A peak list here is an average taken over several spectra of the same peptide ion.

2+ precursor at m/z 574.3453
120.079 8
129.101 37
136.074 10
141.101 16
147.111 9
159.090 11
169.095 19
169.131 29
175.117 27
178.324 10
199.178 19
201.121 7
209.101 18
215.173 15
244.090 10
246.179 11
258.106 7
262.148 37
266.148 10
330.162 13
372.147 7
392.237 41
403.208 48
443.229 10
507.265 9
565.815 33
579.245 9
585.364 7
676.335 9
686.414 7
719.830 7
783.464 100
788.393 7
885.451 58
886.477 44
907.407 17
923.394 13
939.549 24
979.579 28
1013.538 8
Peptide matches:
- PAPVPTLSPLR, probability 99%
PTMs: none
Elemental formula: C53H90N14O14
Matched intensity: 31%
Cleavages seen: 6 of 10
Protein: Protein YhjJ (yhjJ, P37648)
Taxon: Escherichia coli
Explained peaks: y(1)+ +R = 175.117 | y(5)+ = 585.364 | y(6)+ +T = 686.414 | y(7)+ +P = 783.464 | y(7)++ = 392.237 | y(9)+ +PV = 979.579 | b(2)+ +PA = 169.095 | b(3)+ +P = 266.148 | a(2)+ = 141.101

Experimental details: The material is from Escherichia coli. Tandem mass spectra were obtained by HCD.